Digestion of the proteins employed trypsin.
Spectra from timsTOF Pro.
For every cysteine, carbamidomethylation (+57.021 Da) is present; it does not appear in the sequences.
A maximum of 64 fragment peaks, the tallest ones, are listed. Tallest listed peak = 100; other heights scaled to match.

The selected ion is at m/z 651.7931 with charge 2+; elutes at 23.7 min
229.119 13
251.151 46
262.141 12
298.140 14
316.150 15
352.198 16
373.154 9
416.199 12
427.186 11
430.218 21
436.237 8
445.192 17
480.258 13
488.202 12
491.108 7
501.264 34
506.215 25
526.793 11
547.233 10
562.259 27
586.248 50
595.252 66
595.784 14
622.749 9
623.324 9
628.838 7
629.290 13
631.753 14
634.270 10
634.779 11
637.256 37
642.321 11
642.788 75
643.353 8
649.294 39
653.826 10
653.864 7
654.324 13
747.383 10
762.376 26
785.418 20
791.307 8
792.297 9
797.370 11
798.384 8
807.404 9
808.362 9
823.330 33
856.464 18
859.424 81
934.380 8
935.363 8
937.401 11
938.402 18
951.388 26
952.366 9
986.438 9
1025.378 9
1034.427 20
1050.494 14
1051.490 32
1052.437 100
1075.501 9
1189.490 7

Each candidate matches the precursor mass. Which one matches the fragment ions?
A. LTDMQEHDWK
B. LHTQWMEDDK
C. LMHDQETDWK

Answer: B (LHTQWMEDDK). b and y ions that find a matching peak: 2 for A, 12 for B and 2 for C.

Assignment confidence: very high, 99%
Interpreted peaks: b2 = 251.151, y2 = 262.141, b3 = 352.198, b4 = 480.258, y4-18 = 488.202, y4 = 506.215, internal TQWM = 547.233, y9-18^2 = 586.248, y9^2 = 595.252, y5 = 637.256, precursor-18^2 = 642.788, b6 = 797.370, y6 = 823.330, y7 = 951.388, y8-18 = 1034.427, y8 = 1052.437, y9 = 1189.490